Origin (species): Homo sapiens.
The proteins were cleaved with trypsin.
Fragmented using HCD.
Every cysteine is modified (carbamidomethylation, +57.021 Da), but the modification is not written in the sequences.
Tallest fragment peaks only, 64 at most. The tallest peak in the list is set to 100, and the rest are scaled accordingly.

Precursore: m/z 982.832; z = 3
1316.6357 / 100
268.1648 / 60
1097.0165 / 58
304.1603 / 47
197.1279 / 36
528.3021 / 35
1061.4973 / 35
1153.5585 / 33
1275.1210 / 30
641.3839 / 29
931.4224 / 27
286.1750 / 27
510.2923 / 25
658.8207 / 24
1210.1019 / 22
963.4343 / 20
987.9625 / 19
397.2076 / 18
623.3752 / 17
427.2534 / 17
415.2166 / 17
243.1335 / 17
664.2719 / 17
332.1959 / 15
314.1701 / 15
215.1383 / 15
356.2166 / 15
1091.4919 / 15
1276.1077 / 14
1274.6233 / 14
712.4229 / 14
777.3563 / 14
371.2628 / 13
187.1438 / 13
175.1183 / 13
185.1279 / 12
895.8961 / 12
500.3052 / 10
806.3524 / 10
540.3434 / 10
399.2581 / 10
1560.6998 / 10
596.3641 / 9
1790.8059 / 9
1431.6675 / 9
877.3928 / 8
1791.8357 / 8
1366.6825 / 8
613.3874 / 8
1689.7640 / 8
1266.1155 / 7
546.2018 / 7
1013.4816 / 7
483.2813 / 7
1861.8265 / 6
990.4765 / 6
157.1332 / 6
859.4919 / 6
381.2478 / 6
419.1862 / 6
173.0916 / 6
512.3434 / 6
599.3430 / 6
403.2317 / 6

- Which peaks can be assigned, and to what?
  internal AL-CO at 157.1332 | internal TA at 173.0916 | y1 at 175.1183 | internal AL at 185.1279 | a2 at 187.1438 | b2-H2O at 197.1279 | b2 at 215.1383 | internal LE at 243.1335 | b3-H2O at 268.1648 | b3 at 286.1750 | y2 at 304.1603 | internal ALE at 314.1701 | internal IAF at 332.1959 | internal LEL at 356.2166 | a4 at 371.2628 | b4-H2O at 381.2478 | b4 at 399.2581 | internal AFLA at 403.2317 | internal TALE at 415.2166 | y3 at 419.1862 | internal ALEL at 427.2534 | a5 at 500.3052 | b5-H2O at 510.2923 | b5 at 528.3021 | a6 at 613.3874 | b6-H2O at 623.3752 | b6 at 641.3839 | y10++ at 658.8207 | y5 at 664.2719 | y6 at 777.3563 | y14++ at 895.8961 | y15++ at 931.4224 | y7 at 963.4343 | y16++ at 987.9625 | y17++ at 1061.4973 | y8 at 1091.4919 | y18++ at 1097.0165 | y19++ at 1153.5585 | y20++ at 1210.1019 | y21-NH3++ at 1266.1155 | y21++ at 1274.6233 | y21++ isotope at 1275.1210 | y10 at 1316.6357 | y23++ at 1366.6825 | y11 at 1431.6675 | y12 at 1560.6998 | y13 at 1689.7640 | y14 at 1790.8059 | y15 at 1861.8265

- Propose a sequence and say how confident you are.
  {"LTALELIAFLATEEDPKQWLNMDER": "high, 99%"}